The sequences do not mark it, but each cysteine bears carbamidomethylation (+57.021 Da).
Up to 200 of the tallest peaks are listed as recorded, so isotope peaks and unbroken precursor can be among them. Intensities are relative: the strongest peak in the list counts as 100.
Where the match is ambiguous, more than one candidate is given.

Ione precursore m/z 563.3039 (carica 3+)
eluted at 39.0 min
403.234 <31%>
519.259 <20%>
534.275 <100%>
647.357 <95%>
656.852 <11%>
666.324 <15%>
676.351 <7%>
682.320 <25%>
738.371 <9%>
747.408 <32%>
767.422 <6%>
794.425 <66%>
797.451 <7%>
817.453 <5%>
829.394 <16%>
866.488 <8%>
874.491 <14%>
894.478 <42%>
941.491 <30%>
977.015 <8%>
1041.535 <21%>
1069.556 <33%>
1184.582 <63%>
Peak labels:
  403.234 y_3
  534.275 y_4
  647.357 y_5
  794.425 y_6
  941.491 y_7
  1069.556 y_9
  1184.582 y_10
  656.852 y_11++
  738.371 y_12++
  747.408 b_7
  894.478 b_8
  1041.535 b_9
Top candidate: VIYKDGAFFLMDLR
Confidence: very high
Molecular formula: C80H122N18O20S
Calculated mass: 1686.8803 Da
Intensity explained: 80%
Backbone bonds with an ion: 9 of 13
Measured neutral mass: 1686.890 Da
Order not fixed by the main ion series: V1-I2, G6-A7, D12-R14

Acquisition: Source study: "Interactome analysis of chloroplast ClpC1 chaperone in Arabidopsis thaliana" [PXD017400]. Sample from Arabidopsis thaliana. Recorded for this sample: material: rosette leaf, StrepTactin affinity eluate. The protease used was trypsin. These spectra were measured on Q Exactive.